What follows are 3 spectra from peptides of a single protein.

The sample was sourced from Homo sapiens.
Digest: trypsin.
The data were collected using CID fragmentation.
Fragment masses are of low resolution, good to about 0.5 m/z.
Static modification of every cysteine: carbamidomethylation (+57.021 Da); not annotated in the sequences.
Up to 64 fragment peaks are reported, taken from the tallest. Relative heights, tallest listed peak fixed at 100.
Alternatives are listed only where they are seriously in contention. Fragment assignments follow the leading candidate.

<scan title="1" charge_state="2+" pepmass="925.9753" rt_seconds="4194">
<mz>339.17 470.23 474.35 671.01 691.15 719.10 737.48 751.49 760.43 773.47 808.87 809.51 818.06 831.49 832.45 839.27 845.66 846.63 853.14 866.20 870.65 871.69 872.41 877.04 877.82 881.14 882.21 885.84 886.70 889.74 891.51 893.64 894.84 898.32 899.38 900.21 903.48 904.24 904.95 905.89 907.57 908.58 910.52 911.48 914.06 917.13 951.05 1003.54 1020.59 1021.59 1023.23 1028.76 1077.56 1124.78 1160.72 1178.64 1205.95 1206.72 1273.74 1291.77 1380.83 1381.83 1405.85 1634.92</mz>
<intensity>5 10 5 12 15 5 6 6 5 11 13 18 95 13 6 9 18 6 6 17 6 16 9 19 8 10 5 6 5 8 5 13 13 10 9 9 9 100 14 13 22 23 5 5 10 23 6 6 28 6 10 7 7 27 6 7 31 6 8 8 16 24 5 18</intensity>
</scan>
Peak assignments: b_15²⁺ (818.06), b_9 (1020.59), prec-H2O²⁺ (917.13), b_8 (907.57), b_15 (1634.92), y_8 (831.49), b_12 (1291.77), b_12-H2O (1273.74), b_11 (1178.64), b_10 (1077.56), b_9 iso1 (1021.59), b_11-H2O (1160.72), b_6 (737.48), y_8 iso1 (832.45), b_13 (1405.85), b_14²⁺ (760.43)
Candidates:
#1 FLTHTHGLLGTLNNDPT, high

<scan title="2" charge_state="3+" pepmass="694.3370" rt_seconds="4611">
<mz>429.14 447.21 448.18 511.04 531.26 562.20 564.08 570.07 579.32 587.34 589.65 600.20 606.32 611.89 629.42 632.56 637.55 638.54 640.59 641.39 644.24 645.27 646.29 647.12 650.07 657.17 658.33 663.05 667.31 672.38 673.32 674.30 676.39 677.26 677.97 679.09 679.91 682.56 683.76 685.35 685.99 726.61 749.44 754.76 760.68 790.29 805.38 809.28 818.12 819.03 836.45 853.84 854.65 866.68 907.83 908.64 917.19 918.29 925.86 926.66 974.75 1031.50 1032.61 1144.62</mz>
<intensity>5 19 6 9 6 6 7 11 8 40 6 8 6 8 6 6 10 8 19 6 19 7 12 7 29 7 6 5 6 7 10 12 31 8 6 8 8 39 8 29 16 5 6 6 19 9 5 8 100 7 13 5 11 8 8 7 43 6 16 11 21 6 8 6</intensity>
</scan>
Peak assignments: b_15²⁺ (818.12), b_17²⁺ (917.19), y_6 (676.39), b_18³⁺ (650.07), b_18²⁺ (974.75), y_4 (447.21), b_14²⁺ (760.68), b_12²⁺ (646.29), b_12-H2O²⁺ (637.55), b_9²⁺ (511.04), y_7 (790.29), b_5 (600.20), b_16²⁺ (866.68), y_6 iso1 (677.26), y_5 (562.20), y_4 iso1 (448.18), y_4-H2O (429.14)
Candidates:
#1 FLTHTHGLLGTLNNDPTDD, high

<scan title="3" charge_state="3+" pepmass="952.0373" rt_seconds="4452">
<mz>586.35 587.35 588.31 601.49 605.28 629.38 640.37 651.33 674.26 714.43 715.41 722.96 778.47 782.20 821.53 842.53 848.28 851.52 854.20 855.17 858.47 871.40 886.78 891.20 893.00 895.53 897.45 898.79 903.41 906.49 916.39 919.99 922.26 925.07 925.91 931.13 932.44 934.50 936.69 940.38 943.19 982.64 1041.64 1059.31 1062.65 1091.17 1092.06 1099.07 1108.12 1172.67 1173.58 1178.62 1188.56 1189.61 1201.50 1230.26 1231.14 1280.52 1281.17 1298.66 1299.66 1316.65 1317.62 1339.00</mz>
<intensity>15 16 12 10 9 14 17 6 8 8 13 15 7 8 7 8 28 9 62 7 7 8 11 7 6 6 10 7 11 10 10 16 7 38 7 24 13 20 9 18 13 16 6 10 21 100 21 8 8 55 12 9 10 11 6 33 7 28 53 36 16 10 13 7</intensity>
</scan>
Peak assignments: y_19²⁺ (1091.17), y_22³⁺ (854.20), y_20²⁺ (1172.67), y_16²⁺ (925.07), y_21²⁺ (1230.26), y_22²⁺ (1280.52), y_18²⁺ (1062.65), y_8 (940.38), y_6 (640.37), y_17²⁺ (982.64), y_13²⁺ (722.96), y_10²⁺ (601.49), y_15²⁺ (851.52), y_20³⁺ (782.20), b_5 (674.26), b_18²⁺ (1108.12), y_15-H2O²⁺ (842.53), b_18-H2O²⁺ (1099.07), b_7 (891.20), y_10 (1201.50), y_9 (1041.64)
Candidates:
#1 FFTDYGCDM(ox)EQGSVCTYHPGAVHC, high

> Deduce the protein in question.
Sushi domain-containing protein 2 (SUSD2, Q9UGT4).

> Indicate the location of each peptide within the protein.
FFTDYGCDMEQGSVCTYHPGAVHC (327-350), FLTHTHGLLGTLNNDPT (588-604), FLTHTHGLLGTLNNDPTDD (588-606).

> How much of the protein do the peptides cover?
Coverage 5% (43/822 residues).